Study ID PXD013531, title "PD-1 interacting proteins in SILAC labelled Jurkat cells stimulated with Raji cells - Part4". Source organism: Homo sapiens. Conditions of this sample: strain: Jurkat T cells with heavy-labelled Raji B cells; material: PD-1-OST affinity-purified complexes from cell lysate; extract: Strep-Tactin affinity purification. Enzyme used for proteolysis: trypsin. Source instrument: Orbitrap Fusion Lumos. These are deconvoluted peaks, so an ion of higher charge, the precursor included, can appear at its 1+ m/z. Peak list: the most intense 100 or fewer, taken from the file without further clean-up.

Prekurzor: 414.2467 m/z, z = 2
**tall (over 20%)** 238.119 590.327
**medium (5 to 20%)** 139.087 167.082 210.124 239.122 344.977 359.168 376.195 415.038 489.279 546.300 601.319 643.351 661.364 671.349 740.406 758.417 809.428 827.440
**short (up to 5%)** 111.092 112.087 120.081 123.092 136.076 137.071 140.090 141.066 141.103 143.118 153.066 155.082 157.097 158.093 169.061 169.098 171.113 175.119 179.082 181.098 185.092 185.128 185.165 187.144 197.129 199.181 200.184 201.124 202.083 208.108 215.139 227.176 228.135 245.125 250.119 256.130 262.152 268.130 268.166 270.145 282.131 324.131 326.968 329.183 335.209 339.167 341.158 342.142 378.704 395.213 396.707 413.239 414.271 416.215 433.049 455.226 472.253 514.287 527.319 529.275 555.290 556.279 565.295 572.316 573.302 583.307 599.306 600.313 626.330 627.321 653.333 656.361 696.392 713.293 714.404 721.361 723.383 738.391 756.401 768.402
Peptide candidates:
* ILSTIDR(+10.01) (confidence 70%)
Ions assigned:
y1: 185.128
a2: 199.181
a2 13C: 200.184
b2: 227.176
y4: 514.287
y5-H2O: 583.307
y5: 601.319
y6-H2O: 696.392
y6: 714.404